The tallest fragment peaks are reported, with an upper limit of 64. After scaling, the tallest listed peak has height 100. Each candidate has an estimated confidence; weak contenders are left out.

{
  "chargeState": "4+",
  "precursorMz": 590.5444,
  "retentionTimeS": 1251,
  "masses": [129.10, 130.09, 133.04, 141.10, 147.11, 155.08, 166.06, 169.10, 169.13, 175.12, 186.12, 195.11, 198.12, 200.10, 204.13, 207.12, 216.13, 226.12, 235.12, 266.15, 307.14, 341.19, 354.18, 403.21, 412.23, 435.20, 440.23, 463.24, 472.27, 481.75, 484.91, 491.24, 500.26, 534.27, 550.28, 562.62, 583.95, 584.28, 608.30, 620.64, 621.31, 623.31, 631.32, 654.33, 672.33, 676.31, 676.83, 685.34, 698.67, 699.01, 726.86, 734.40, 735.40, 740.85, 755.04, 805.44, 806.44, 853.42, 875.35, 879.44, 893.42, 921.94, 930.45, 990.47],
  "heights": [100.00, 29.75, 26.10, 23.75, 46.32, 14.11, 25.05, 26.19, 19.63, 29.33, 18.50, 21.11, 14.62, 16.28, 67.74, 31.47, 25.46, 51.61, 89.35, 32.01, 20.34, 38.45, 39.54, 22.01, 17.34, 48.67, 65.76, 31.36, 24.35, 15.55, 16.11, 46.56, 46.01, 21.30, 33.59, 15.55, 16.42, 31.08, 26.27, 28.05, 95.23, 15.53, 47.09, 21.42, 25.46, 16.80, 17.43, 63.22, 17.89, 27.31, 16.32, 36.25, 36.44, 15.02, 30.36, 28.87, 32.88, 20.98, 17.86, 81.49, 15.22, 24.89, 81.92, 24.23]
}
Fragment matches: 147.11 [y1+] | 204.13 [y2+] | 341.19 [y3+] | 412.23 [y4+] | 654.33 [y6+] | 879.44 [y8+] | 440.23 [y8++] | 685.34 [y12++] | 930.45 [y16++] | 620.64 [y16+++] | 698.67 [y18+++] | 195.11 [b2+] | 266.15 [b3+] | 500.26 [b5+] | 608.30 [b11++] | 672.33 [b12++] | 129.10 [y1-H2O+] | 130.09 [y1-NH3+] | 186.12 [y2-H2O+] | 676.83 [y12-NH3++] | 921.94 [y16-NH3++] | 990.47 [y17-NH3++] | 472.27 [a5+] | 354.18 [internal PQQ] | 403.21 [internal PAPH] | 491.24 [internal HPQQ] | 676.31 [internal PQNQAH] | 699.01 [y18+++ isotope]
Peptide matches: {"PPAPHPQQHPQQHPQNQAHGK": "99%"}
Molecular formula: C102H151N37O29
Monoisotopic mass: 2358.1478 Da
Protein match: Cytoskeleton-associated protein 4 (CKAP4, Q07065)
Protein's organism: Homo sapiens
Stretches of unproven order: P4-H5, P6-H9, P10-Q11, P14-Q15, N16-Q17

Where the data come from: Species sampled: Homo sapiens. Experimental condition: clinical group: histologically normal; time: fetal; material: liver; extract: basic reversed-phase peptide fractionation; method: basic reversed-phase fractionation, LTQ Orbitrap Elite; fraction: 15. Acquired with HCD fragmentation.